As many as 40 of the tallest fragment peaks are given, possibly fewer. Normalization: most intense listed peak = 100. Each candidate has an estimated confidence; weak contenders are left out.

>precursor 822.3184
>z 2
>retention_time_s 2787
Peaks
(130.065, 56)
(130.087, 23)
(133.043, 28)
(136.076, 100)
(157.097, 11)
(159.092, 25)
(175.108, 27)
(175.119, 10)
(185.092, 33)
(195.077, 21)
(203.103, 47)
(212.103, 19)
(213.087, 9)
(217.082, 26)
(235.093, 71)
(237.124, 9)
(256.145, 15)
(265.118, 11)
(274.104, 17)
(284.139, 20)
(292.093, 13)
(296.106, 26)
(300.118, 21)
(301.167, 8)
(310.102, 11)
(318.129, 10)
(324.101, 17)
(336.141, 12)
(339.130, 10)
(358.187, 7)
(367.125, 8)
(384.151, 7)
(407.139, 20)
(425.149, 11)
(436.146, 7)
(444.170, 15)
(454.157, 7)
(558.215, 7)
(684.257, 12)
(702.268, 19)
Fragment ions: Imm-C(cam) (133.04) | Imm-Y (136.08) | Imm-W (159.09) | int. TT-CO (175.11) | int. PD-CO (185.09) | b(2)-NH3 (195.08) | int. TT (203.10) | b(2) (212.10) | int. PD (213.09) | y(2)-H2O (217.08) | y(2) (235.09) | int. YT-CO (237.12) | int. PW-CO (256.15) | int. YT (265.12) | int. PW (284.14) | int. C[Carbamidomethyl]Y-CO (296.11) | b(3)-NH3 (310.10) | y(3)-H2O (318.13) | int. C[Carbamidomethyl]Y (324.10) | y(3) (336.14) | b(4)-NH3 (367.13) | b(4) (384.15) | int. C[Carbamidomethyl]YT-H2O (407.14) | int. C[Carbamidomethyl]YT (425.15) | int. PWC[Carbamidomethyl] (444.17) | b(5)-NH3 (454.16) | b(6) (558.22) | b(8)-H2O (684.26) | b(8) (702.27)
Putative peptide: NPDGSSSGPWC[Carbamidomethyl]YTTD (0.90)
Molecular formula: C68H94N18O28S
Calculated monoisotopic mass: 1642.6206 Da
Mass error: +1.0 ppm
Share of listed intensity explained: 78%
Cleavages seen: 6 of 14
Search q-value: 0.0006
Taxon: Equus caballus

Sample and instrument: The sample originates from Equus caballus. Experimental condition: material: synovial fluid; health: osteoarthritis; extract: ProteoMiner low-abundance protein enrichment, on-bead tryptic digest. Enzymatic digestion was performed using trypsin. Instrument for these spectra: Q Exactive.